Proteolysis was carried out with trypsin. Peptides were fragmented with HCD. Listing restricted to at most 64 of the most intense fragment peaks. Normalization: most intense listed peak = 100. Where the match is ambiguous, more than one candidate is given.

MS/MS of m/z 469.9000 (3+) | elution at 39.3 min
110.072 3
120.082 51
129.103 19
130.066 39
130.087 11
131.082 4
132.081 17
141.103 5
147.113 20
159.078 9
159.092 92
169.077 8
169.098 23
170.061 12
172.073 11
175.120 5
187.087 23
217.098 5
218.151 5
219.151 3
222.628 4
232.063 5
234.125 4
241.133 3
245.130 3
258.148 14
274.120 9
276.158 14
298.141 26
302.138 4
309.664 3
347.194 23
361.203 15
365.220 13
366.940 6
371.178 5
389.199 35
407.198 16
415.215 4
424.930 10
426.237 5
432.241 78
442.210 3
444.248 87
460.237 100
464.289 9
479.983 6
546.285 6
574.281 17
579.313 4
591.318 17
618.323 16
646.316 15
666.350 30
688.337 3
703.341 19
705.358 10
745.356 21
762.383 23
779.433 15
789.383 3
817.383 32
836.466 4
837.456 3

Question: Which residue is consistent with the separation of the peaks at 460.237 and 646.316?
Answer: For a gap of 186.079, the match is tryptophan (W), with residue mass 186.079.

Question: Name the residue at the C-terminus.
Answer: K (lysine).

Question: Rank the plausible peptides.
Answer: RTMAWGNFPAEK
Reliability: 99%
Also possible: none

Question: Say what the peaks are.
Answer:
120.082,immonium F
129.103,y1-H2O
130.087,y1-NH3
141.103,internal-PA-CO
147.113,y1
159.092,immonium W
169.098,internal-PA
172.073,internal-GN
222.628,y4++
241.133,b2-NH3
245.130,internal-FP
258.148,y2-H2O
276.158,y2
298.141,internal-PAE
347.194,y3
361.203,a3
389.199,b3
426.237,y4-H2O
432.241,a4
444.248,y4
460.237,b4
591.318,y5
618.323,a5
646.316,b5
688.337,y6-NH3
703.341,b6
705.358,y6
745.356,y7-NH3
762.383,y7
789.383,a7
817.383,b7